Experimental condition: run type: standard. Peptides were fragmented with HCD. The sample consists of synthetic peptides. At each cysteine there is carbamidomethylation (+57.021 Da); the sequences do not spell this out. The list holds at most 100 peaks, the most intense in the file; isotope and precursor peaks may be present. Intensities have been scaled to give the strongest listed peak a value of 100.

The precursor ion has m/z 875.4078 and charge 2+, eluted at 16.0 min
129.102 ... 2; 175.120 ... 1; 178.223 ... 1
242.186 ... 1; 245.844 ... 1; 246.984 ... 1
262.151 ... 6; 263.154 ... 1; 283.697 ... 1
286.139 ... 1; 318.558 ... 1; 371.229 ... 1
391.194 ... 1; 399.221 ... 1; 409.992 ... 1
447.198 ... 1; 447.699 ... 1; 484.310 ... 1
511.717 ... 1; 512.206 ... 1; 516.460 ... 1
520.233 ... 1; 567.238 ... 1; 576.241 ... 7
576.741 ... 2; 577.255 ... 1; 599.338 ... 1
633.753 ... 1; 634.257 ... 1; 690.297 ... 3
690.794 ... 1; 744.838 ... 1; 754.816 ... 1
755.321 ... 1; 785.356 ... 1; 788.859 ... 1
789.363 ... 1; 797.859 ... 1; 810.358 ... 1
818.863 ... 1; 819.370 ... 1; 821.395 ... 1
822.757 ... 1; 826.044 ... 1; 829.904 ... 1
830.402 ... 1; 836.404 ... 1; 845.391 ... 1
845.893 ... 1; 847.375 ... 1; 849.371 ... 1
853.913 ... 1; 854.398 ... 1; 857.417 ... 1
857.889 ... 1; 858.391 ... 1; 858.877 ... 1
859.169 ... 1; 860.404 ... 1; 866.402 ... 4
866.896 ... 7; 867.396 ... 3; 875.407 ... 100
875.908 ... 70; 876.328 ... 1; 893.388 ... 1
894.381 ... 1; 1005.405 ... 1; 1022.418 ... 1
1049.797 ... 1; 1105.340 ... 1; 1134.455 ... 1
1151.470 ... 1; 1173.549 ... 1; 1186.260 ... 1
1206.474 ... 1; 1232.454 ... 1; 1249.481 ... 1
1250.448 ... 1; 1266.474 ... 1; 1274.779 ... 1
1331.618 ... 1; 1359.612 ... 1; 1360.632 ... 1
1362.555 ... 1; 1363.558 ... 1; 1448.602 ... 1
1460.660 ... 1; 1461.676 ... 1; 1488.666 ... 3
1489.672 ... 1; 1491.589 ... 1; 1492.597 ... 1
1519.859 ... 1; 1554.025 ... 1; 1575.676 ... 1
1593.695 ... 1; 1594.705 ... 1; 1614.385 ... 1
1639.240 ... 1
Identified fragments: 175.120 y1 +R, 262.151 y2 +S, 391.194 y3 +E, 520.233 y4 +E, 577.255 y5 +G, 893.388 y7 +CR, 447.198 y7^2, 1022.418 y8 +E, 511.717 y8^2, 1151.470 y9 +E, 576.241 y9^2, 1266.474 y10 +D, 633.753 y10^2, 690.297 y11^2 +I, 754.816 y12^2 +E, 818.863 y13^2 +K, 242.186 b2 +LK, 371.229 b3 +E, 484.310 b4 +I, 599.338 b5 +D, 857.417 b7 +EE, 1173.549 b9 +CR, 1359.612 b11 +GE, 1488.666 b12 +E, 744.838 b12^2, 1575.676 b13 +S, 1005.405 y8-NH3, 1134.455 y9-NH3, 567.238 y9-H2O^2, 1249.481 y10-NH3, 1362.555 y11-NH3, 1491.589 y12-NH3, 810.358 y13-NH3^2, 1331.618 a11, 1460.660 a12, 866.402 precursor-H2O^2, 866.896 precursor-NH3^2, 875.407 precursor^2, 263.154 y2 13C, 447.699 y7^2 13C, 576.741 y9^2 13C, 634.257 y10^2 13C, 690.794 y11^2 13C, 755.321 y12^2 13C, 819.370 y13^2 13C, 867.396 precursor-NH3^2 13C, 875.908 precursor^2 13C, 1363.558 y11-NH3 13C, 1461.676 a12 13C, 1489.672 b12 13C, 1492.597 y12-NH3 13C
Sequence: LKEIDEECRGEESR (99%)
Calculated mass: 1748.7999 Da
Error: +0.6 ppm
Share of listed intensity explained: 92%